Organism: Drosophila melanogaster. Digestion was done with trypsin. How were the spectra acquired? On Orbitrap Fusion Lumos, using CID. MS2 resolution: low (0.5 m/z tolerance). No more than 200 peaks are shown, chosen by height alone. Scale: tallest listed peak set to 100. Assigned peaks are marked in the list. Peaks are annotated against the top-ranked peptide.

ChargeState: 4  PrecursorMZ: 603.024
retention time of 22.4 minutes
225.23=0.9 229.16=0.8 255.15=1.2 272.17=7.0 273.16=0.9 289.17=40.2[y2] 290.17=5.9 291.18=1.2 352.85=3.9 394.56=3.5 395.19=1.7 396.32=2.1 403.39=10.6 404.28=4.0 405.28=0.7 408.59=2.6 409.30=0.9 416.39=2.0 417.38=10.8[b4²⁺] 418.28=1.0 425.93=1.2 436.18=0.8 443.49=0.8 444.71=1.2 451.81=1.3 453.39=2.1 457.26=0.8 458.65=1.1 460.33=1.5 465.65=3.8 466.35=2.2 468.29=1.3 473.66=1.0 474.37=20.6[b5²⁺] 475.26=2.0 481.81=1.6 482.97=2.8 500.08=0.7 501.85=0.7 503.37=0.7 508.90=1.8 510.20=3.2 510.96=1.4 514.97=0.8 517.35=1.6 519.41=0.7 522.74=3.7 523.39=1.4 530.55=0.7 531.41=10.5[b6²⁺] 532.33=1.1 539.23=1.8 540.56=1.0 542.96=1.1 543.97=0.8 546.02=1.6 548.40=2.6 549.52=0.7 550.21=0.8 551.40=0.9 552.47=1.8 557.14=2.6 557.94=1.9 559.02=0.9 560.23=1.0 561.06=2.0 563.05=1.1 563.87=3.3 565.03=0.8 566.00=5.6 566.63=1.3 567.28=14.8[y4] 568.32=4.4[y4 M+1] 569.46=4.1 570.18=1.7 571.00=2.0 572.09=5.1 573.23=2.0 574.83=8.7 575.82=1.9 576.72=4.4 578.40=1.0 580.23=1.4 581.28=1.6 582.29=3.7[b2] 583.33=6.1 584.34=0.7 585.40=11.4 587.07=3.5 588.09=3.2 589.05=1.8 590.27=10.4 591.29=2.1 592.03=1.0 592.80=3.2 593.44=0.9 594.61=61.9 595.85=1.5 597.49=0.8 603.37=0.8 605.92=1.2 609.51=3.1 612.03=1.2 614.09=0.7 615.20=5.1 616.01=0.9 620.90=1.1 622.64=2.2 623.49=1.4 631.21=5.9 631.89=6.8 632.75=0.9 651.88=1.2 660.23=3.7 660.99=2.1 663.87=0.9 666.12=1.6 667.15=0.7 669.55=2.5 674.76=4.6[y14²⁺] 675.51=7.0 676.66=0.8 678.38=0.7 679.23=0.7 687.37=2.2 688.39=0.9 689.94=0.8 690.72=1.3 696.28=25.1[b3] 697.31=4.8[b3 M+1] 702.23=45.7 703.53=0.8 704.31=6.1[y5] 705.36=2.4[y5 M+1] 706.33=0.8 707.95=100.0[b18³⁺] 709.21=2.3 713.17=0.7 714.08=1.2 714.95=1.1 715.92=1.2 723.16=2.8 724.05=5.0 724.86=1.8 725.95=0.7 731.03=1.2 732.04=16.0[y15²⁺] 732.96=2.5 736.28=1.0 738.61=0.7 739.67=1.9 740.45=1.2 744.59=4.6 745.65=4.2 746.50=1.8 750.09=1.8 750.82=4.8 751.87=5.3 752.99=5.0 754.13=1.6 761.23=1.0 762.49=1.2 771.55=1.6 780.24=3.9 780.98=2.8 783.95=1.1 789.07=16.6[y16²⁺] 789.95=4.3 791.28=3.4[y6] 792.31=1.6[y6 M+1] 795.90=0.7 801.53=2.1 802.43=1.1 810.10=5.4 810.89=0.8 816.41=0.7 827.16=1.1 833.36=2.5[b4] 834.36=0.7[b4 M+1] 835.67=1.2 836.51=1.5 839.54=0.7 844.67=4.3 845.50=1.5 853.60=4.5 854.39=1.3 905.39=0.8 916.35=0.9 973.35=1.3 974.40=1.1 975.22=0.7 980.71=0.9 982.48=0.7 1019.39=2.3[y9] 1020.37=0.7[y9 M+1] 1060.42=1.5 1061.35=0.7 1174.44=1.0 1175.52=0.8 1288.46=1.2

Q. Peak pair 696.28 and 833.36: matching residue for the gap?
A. Difference 137.08, in line with histidine (H) (residue mass 137.06).

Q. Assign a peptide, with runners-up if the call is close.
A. [+304.2071]-YNNHNNSGGGAGGNSHYDNR, confident, 99%

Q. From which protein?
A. Ciz1 zinc finger protein, isoform A (Ciz1, Q9VT61), residues 55 to 74.

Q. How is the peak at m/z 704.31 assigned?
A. m/z 704.31 is labelled y5, which refers to the last 5 residues (HYDNR), charge 1+.

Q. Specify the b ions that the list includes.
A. b2, b3, b4, b5, b6 and b18.